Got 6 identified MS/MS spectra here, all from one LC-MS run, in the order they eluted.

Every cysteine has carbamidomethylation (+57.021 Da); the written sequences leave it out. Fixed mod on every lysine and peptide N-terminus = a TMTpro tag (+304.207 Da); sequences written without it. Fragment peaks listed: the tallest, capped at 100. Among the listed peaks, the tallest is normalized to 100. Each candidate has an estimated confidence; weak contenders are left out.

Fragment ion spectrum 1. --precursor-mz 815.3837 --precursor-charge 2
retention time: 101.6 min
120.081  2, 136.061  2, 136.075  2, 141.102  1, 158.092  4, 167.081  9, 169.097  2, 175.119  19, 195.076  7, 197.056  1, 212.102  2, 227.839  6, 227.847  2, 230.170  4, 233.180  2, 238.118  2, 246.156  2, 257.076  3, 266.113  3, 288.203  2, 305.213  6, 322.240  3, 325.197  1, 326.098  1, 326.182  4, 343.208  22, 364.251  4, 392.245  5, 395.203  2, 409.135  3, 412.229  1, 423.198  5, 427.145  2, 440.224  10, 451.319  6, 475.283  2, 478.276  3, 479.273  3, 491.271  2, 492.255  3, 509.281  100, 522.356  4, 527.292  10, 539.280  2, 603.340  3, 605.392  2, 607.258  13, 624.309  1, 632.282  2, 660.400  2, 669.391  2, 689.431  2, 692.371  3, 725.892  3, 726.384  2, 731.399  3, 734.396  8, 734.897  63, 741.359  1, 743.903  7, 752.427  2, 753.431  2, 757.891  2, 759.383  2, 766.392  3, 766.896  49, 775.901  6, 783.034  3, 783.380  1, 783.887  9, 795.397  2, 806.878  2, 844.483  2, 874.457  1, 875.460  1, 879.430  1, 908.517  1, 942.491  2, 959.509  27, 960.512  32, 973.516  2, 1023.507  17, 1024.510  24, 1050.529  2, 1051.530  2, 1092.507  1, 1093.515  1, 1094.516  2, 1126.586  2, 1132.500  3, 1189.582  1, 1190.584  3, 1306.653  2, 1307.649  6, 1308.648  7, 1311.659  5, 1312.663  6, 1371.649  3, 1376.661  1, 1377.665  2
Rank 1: SM(ox)QQLDPS(ph)PAR
Confidence: high, 99%
Peak labels: y1 = 175.119, y2 = 246.156, y3 = 343.208, y5 = 607.258, b1 = 392.245, b2 = 539.280, b4 = 795.397, b6 = 1023.507, y1-NH3 = 158.092, y3-H2O = 325.197, y3-NH3 = 326.182, y4-H3PO4 = 412.229, y5-H3PO4 = 509.281, y6-H3PO4 = 624.309, b2-CH4SO = 475.283, b3-CH4SO = 603.340, b4-CH4SO = 731.399, b5-CH4SO = 844.483, b6-CH4SO = 959.509, b8-H3PO4 = 1189.582, a1 = 364.251, p-H3PO4²⁺ = 766.392, p-CH4SO²⁺ = 783.380, whole tag = 305.213, b6-CH4SO 13C = 960.512

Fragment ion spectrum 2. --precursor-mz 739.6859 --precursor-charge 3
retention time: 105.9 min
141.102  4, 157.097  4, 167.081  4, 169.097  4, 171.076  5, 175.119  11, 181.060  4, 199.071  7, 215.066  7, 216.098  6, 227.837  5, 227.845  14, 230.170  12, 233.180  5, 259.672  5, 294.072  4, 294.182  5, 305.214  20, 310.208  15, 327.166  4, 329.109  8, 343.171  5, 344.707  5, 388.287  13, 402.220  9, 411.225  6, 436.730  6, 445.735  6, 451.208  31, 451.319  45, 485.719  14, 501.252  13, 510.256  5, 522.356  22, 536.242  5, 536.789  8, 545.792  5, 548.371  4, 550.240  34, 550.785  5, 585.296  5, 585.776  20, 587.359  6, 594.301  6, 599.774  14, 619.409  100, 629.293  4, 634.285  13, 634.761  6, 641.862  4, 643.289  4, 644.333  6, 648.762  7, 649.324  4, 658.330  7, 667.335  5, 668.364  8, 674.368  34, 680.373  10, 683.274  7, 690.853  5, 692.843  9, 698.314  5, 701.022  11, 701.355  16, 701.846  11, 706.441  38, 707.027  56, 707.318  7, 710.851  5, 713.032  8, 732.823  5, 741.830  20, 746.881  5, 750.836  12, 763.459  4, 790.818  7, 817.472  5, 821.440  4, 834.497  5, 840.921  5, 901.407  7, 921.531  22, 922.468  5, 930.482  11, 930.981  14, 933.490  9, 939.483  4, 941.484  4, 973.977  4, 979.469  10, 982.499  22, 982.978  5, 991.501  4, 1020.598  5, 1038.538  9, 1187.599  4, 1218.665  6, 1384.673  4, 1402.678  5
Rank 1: GRS(ph)TDS(ph)EVSQSPAK
Confidence: high, 98%
Peak labels: y1 = 451.319, y2 = 522.356, y3 = 619.409, y3²⁺ = 310.208, y4 = 706.441, y5 = 834.497, y6 = 921.531, y7 = 1020.598, b2²⁺ = 259.672, b3²⁺ = 343.171, b5 = 901.407, b5²⁺ = 451.208, b8²⁺ = 648.762, y5-NH3 = 817.472, y9-H3PO4 = 1218.665, b3-H3PO4 = 587.359, b3-H3PO4²⁺ = 294.182, b4-H3PO4²⁺ = 344.707, b5-H3PO4²⁺ = 402.220, b6-H3PO4²⁺ = 485.719, b7-H3PO4²⁺ = 550.240, b8-H3PO4²⁺ = 599.774, b9-H3PO4²⁺ = 643.289, b9-H2O²⁺ = 683.274, b10-H3PO4²⁺ = 707.318, b11-H3PO4²⁺ = 750.836, b11-H2O²⁺ = 790.818, p-H3PO4³⁺ = 707.027, internal-PA-CO = 141.102, internal-PA = 169.097, internal-SQ = 216.098, whole tag = 305.214

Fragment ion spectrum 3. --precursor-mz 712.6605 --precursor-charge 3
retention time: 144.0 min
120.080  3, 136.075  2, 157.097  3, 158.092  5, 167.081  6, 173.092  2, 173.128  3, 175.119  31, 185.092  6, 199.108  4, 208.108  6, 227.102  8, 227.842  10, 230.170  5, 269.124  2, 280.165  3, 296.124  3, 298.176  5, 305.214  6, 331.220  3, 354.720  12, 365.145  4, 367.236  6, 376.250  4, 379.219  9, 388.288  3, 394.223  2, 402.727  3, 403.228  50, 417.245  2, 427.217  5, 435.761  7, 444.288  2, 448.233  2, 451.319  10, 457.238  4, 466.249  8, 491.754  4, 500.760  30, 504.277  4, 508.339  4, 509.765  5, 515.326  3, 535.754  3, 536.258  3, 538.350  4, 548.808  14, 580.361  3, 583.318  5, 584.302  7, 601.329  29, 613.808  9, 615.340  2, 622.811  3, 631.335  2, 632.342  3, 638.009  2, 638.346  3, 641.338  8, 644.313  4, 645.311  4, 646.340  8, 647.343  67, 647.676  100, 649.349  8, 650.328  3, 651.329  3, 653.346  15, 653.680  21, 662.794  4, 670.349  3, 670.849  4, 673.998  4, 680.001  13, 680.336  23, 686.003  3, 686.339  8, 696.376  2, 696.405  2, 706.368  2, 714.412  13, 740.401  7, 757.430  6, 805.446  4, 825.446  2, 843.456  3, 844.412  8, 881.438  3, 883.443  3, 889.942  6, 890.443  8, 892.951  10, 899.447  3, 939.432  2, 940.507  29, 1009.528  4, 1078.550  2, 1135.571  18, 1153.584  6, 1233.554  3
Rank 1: RATGDGS(ph)S(ph)PELPSLER
Confidence: high, 99%
Peak labels: y1 = 175.119, y3 = 417.245, y4 = 504.277, y5 = 601.329, y6 = 714.412, y7 = 843.456, y8 = 940.507, b5 = 805.446, b5²⁺ = 403.228, y1-NH3 = 158.092, y5-H2O = 583.318, y5-NH3 = 584.302, y6-H2O = 696.405, y7-H2O = 825.446, y9-H3PO4 = 1009.528, y11-H3PO4 = 1233.554, b2-NH3 = 515.326, b5-H2O²⁺ = 394.223, b7-H3PO4²⁺ = 466.249, b10-H3PO4²⁺ = 662.794, p-H3PO4³⁺ = 680.001, internal-LPS-H2O = 280.165, internal-LPS = 298.176, internal-ELPS = 427.217, whole tag = 305.214, p-H3PO4³⁺ 13C = 680.336

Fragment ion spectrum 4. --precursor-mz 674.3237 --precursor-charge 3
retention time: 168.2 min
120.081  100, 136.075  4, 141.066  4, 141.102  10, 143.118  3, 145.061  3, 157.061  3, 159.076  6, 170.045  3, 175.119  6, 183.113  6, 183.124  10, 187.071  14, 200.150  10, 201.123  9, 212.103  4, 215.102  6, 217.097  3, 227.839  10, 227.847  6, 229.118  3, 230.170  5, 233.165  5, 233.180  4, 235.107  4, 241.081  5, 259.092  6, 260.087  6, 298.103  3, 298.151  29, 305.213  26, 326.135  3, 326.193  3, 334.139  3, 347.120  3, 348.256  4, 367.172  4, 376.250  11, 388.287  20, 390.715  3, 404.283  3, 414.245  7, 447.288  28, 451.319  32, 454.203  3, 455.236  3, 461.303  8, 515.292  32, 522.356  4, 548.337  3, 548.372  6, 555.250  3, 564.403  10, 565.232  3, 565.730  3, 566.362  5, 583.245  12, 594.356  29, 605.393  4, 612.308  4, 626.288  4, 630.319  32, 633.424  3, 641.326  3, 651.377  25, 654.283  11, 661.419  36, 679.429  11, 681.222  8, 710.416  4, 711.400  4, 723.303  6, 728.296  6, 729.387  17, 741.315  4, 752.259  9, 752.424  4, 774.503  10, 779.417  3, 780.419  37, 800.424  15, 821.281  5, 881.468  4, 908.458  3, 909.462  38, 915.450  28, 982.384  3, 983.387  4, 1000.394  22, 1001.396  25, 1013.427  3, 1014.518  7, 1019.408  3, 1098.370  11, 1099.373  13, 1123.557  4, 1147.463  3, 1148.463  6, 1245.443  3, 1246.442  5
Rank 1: AAFGEEVDAVDTGIS(ph)R
Confidence: fairly high, 95%
Could also be: AAFGEEVDAVDT(ph)GISR (very low, 5%)
The site of the modification is ambiguous.
Peak labels for the first candidate: y1 = 175.119, y6 = 728.296, y9 = 1013.427, b1 = 376.250, b2 = 447.288, b3 = 594.356, b4 = 651.377, b5 = 780.419, b6 = 909.462, b8 = 1123.557, y4-H3PO4 = 414.245, y5-H3PO4 = 515.292, y6-H3PO4 = 630.319, y7-H3PO4 = 729.387, y8-H3PO4 = 800.424, y9-H3PO4 = 915.450, y10-H3PO4 = 1014.518, a1 = 348.256, a3 = 566.362, a5 = 752.424, a6 = 881.468, internal-TG-H2O = 141.066, internal-TG = 159.076, internal-GE = 187.071, internal-EV-CO = 201.123, internal-VD = 215.102, internal-EV = 229.118, internal-EE-H2O = 241.081, internal-EE = 259.092, internal-FGE = 334.139, imm. F = 120.081, whole tag = 305.213

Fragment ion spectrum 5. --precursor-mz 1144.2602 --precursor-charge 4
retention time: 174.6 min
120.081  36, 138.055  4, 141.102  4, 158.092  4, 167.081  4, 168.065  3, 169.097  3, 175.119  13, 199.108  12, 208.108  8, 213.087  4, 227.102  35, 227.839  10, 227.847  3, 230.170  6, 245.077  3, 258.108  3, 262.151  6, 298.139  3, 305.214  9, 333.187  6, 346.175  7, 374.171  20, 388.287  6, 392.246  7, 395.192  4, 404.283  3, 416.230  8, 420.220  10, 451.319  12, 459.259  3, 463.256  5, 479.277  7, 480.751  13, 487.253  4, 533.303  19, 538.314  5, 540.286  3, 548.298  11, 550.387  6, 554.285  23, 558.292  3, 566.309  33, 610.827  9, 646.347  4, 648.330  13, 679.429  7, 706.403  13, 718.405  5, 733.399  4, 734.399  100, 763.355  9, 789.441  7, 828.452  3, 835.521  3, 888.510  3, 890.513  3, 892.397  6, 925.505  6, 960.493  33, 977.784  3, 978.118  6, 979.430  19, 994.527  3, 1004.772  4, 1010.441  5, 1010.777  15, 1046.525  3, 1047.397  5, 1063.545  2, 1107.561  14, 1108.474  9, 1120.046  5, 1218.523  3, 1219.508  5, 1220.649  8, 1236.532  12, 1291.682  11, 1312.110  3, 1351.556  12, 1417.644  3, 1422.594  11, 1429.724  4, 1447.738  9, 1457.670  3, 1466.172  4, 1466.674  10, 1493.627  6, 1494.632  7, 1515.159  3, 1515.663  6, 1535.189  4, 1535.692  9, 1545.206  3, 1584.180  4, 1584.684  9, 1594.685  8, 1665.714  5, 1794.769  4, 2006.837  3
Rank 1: SSSPAPEFLASS(ph)PPDNKS(ph)PDEATAADQESEDDLSASR
Confidence: fairly high, 85%
Could also be: SSSPAPEFLAS(ph)SPPDNKS(ph)PDEATAADQESEDDLSASR (very low, 10%)
The site of the modification is ambiguous.
Peak labels for the first candidate: y1 = 175.119, y2 = 262.151, y3 = 333.187, y4 = 420.220, y5 = 533.303, y6 = 648.330, y7 = 763.355, y8 = 892.397, y9 = 979.430, y10 = 1108.474, y11 = 1236.532, y12 = 1351.556, y13 = 1422.594, y14 = 1493.627, y15 = 1594.685, y16 = 1665.714, y17 = 1794.769, y19 = 2006.837, y25²⁺ = 1515.159, y25³⁺ = 1010.441, b1 = 392.246, b2 = 479.277, b3 = 566.309, b5 = 734.399, b7 = 960.493, b8 = 1107.561, b9 = 1220.649, b10 = 1291.682, y1-NH3 = 158.092, y11-H2O = 1218.523, y11-NH3 = 1219.508, y24-H3PO4²⁺ = 1417.644, y25-H3PO4²⁺ = 1466.172, b3-H2O = 548.298, b12-H3PO4 = 1447.738, a3 = 538.314, a5 = 706.403, internal-PA-CO = 141.102, internal-PA = 169.097, internal-PE-CO = 199.108, internal-PD = 213.087, internal-PE = 227.102, internal-DE = 245.077, internal-QE = 258.108, internal-APE = 298.139, internal-PEF = 374.171, internal-PAPE = 395.192, internal-PEFL = 487.253, internal-PEFLA = 558.292, imm. F = 120.081, whole tag = 305.214, y25³⁺ 13C = 1010.777, y25-H3PO4²⁺ 13C = 1466.674, y14 13C = 1494.632, y25²⁺ 13C = 1515.663

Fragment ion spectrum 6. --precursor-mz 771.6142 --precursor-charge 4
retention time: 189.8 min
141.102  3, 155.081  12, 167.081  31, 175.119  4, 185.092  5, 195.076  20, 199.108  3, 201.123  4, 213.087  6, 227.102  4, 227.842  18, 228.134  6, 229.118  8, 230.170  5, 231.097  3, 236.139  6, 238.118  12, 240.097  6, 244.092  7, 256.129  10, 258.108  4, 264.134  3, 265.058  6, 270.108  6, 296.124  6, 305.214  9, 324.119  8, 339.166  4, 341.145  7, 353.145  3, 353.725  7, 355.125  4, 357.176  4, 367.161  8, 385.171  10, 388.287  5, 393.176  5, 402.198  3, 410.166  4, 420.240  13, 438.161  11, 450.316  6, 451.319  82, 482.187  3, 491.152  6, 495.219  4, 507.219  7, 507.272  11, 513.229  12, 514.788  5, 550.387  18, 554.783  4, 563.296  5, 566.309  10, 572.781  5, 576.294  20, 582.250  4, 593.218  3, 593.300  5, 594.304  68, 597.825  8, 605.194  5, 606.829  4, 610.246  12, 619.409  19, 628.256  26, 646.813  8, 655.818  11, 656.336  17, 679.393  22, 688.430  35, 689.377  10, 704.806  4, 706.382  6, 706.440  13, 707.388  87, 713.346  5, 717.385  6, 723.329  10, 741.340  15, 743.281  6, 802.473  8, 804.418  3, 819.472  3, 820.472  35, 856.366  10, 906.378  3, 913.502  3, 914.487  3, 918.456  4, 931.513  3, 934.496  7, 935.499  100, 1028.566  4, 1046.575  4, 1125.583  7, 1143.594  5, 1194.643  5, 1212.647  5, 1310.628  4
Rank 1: DSSIIDPGTEQDLPS(ph)PENSS(ph)VK
Confidence: high, 99%
Peak labels: y1 = 451.319, y2 = 550.387, y3 = 717.385, y4 = 804.418, y5 = 918.456, y7²⁺ = 572.781, y9²⁺ = 704.806, b1 = 420.240, b2 = 507.272, b3 = 594.304, b4 = 707.388, b5 = 820.472, b6 = 935.499, y3-H3PO4 = 619.409, y4-H3PO4 = 706.440, y4-H3PO4²⁺ = 353.725, y7-H3PO4 = 1046.575, y9-H3PO4 = 1310.628, y9-H3PO4²⁺ = 655.818, b3-H2O = 576.294, b4-H2O = 689.377, a3 = 566.309, a4 = 679.393, internal-PG = 155.081, internal-DP-CO = 185.092, internal-PE-CO = 199.108, internal-SI = 201.123, internal-DP = 213.087, internal-PE = 227.102, internal-ID = 229.118, internal-TE = 231.097, internal-PGT-H2O = 238.118, internal-EQ-H2O = 240.097, internal-QD = 244.092, internal-PGT = 256.129, internal-EQ = 258.108, internal-PS(ph) = 265.058, internal-DPG = 270.108, internal-PEN = 341.145, internal-QDL = 357.176, internal-PGTE = 385.171, internal-PS(ph)PE = 491.152, internal-PGTEQ = 513.229, internal-PS(ph)PEN = 605.194, internal-PGTEQD = 628.256, whole tag = 305.214

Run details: Species: Homo sapiens. Sample details: method: TMTpro 18-plex, Orbitrap HCD MS2. The peptides come from proteins digested with trypsin. The spectra were recorded with HCD fragmentation.